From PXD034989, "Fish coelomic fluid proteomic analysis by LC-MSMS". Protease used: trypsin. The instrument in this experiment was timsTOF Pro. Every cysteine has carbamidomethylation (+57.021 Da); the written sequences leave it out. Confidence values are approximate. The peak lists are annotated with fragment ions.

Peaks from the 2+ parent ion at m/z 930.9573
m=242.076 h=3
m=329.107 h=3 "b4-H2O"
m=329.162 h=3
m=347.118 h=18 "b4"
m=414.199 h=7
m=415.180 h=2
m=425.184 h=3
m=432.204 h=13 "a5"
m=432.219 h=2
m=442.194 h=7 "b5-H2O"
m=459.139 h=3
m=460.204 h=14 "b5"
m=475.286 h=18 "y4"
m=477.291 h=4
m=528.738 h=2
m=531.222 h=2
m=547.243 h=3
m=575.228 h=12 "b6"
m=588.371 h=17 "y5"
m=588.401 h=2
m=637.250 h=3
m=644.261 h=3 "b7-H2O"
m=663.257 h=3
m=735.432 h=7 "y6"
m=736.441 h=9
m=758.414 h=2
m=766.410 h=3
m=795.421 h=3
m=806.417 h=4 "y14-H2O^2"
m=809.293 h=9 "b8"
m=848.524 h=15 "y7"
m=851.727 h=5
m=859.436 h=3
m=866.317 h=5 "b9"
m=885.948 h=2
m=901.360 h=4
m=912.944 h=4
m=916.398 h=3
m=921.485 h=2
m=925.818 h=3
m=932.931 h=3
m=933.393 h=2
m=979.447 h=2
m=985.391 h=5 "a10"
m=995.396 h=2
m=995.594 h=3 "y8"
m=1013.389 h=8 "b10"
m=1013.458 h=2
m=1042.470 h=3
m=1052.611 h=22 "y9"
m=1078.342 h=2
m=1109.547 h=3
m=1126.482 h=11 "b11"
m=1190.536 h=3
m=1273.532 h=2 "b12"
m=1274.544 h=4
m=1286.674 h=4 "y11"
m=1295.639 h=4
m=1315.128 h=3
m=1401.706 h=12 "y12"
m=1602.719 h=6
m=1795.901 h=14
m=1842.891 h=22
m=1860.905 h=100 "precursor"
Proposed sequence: SGSDIDSM[Oxidation]GFLFINTIK
Estimated probability: 99%
Mods: oxidation on M8
Calculated mass: 1859.8975 Da
Matched intensity: 66%
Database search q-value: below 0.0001
Observed mass: 1859.900 Da
Stretches of unproven order: S1-D4, S7-M8, N14-K17